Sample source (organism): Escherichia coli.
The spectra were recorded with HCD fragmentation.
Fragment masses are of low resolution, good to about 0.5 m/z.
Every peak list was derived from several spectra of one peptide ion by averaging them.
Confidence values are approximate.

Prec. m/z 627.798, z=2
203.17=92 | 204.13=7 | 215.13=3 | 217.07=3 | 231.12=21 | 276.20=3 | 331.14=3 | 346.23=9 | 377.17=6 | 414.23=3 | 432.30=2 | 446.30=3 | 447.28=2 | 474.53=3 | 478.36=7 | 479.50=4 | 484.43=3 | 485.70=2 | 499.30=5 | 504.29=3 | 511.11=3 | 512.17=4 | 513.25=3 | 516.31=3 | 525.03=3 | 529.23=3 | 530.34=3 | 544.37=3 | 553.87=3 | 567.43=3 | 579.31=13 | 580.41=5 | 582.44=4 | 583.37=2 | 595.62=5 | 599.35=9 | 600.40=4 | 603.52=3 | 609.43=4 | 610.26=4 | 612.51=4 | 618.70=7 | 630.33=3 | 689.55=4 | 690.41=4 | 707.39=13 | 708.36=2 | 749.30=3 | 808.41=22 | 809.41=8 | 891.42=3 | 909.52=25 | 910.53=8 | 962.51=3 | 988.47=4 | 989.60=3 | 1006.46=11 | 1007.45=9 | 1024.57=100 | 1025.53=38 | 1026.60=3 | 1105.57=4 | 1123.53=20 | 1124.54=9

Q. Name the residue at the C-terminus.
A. It is lysine (K).

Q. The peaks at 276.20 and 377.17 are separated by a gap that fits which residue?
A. With a residue mass of 101.05, threonine (T) matches the gap of 100.97.

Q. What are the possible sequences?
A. MVDTTQTTTEK [0.99]

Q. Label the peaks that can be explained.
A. {"1024.57": "y9", "203.17": "a2", "1025.53": "y9 isotope", "909.52": "y8", "808.41": "y7", "231.12": "b2", "1123.53": "y10", "579.31": "y5", "707.39": "y6", "1006.46": "y9-18", "346.23": "b3", "1124.54": "y10 isotope", "809.41": "y7 isotope", "910.53": "y8 isotope", "478.36": "y4", "377.17": "y3", "580.41": "y5 isotope", "1105.57": "y10-18", "276.20": "y2", "891.42": "y8-18", "530.34": "b5-18", "962.51": "b9-17", "708.36": "y6 isotope"}

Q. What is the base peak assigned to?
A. m/z 1024.57 is due to y9, that is, the last 9 residues (DTTQTTTEK), charge 1+.

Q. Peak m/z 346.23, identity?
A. What appears at m/z 346.23 is b3, namely the first 3 residues (MVD), charge 1+.

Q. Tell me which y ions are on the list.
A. y2, y3, y4, y5, y6, y7, y8, y9 and y10.

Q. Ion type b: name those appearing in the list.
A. b2 and b3.